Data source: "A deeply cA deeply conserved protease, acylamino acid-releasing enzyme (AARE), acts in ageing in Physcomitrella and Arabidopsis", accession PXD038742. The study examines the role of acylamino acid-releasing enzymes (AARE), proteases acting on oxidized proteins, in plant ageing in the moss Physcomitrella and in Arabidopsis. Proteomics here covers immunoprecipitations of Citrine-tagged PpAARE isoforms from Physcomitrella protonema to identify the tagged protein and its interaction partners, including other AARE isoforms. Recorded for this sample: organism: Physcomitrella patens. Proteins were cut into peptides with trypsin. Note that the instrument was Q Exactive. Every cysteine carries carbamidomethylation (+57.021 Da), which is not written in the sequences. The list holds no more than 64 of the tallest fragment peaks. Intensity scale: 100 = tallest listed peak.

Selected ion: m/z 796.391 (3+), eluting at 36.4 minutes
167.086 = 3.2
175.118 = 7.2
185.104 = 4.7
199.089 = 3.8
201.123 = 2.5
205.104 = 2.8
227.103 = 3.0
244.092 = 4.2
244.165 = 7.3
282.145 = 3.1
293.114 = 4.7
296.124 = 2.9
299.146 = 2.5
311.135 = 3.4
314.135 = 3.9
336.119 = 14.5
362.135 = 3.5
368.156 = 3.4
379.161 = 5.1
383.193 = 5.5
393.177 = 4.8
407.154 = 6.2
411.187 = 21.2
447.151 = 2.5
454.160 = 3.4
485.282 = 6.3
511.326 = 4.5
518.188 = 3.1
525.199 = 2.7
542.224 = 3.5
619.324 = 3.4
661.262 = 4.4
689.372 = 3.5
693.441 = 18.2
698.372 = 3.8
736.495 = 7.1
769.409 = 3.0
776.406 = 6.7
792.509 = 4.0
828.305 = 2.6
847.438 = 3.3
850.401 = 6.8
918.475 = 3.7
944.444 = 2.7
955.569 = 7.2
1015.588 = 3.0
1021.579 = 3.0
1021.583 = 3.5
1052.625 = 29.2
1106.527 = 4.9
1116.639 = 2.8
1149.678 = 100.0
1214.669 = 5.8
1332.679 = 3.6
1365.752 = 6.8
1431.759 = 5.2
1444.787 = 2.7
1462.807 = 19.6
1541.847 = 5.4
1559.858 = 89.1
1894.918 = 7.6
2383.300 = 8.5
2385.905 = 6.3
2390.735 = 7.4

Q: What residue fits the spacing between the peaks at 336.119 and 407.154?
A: The spacing comes out at 71.035. That corresponds to alanine (A), residue mass 71.037.

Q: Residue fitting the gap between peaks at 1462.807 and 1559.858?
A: The gap is 97.051, which matches proline (P), residue mass 97.053.

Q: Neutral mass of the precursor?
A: That works out to 2386.151 Da: (m/z − 1.00728) × 3.

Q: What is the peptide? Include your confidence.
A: YGDAYEEPPSEPPYVPRPVPK
Confidence: 0.99

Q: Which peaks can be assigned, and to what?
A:
227.103 → int(EP)
244.092 → int(GDA)
244.165 → y2
282.145 → int(PPS)
293.114 → int(YE)
296.124 → int(PSE-18)
314.135 → int(PSE)
336.119 → b3
379.161 → a4
407.154 → b4
411.187 → int(EPPS)
693.441 → y6
792.509 → y7
828.305 → b7
955.569 → y8
1052.625 → y9
1149.678 → y10
1365.752 → y12
1444.787 → y13-18
1462.807 → y13
1541.847 → y14-18
1559.858 → y14

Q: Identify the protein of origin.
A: RING-type domain-containing protein (LOC112278782, A0A2K1L1F6, Physcomitrium patens), residues 45 to 65.

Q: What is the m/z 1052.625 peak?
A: That peak, m/z 1052.625, is y9: the last 9 residues (PYVPRPVPK), charge 1+.

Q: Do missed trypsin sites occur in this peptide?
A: Zero.